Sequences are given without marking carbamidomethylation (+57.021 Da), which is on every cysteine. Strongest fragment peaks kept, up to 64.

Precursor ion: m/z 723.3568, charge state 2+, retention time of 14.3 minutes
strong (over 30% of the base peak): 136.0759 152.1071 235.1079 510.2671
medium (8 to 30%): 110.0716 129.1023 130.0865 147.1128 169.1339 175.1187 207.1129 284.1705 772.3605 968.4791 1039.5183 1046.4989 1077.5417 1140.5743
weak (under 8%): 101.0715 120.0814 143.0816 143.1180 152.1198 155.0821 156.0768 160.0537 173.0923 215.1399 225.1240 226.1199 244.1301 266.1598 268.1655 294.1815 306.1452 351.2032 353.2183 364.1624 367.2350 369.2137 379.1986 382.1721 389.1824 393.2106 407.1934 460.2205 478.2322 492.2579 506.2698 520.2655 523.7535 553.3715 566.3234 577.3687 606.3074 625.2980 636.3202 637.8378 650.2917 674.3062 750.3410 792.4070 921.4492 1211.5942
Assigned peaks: y1 +K = 147.1128, y2 +H = 284.1705, y4 +PE = 510.2671, y5 +D = 625.2980, y6 +F = 772.3605, y7 +K(cr) = 968.4791, y8 +A = 1039.5183, y8^2 = 520.2655, y9 +T = 1140.5743, y10 +A = 1211.5942, y10^2 = 606.3074, b2 +YA = 235.1079, b3 +A = 306.1452, b4 +T = 407.1934, b5 +A = 478.2322, y1-18 = 129.1023, y1-17 = 130.0865, y2-18 = 266.1598, y4-18 = 492.2579, b4-18 = 389.1824, b5-18 = 460.2205, a2 = 207.1129, a4 = 379.1986, int. AA = 143.0816, int. AT-18 = 155.0821, int. AT = 173.0923, int. AAT-18 = 226.1199, int. AAT = 244.1301, int. AK(cr) = 268.1655, int. TAK(cr)-18 = 351.2032, int. PEH = 364.1624, int. TAK(cr) = 369.2137, immonium H = 110.0716, immonium F = 120.0814, immonium Y = 136.0759
Proposed sequence: YAATAK(cr)FDPEHK (99%)
PTMs: crotonylation on K6
Intensity explained: 60%
Bonds covered: 9 of 11
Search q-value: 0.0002
Protein: Lipopolysaccharide export system permease protein LptG (lptG, P0ADC6)
Residues: 191-202
Protein's organism: Escherichia coli
Observed mass: 1444.699 Da
Order not shown by the fragments: Y1-A2, P9-E10

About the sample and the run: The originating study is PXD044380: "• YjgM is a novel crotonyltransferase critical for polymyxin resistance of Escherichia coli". The sample comes from Escherichia coli. Conditions of this sample: material: whole-cell protein; genotype: wild type; extract: crotonyl-lysine peptide enrichment. Peptides were generated by digestion with trypsin. Measured on Q Exactive (HCD).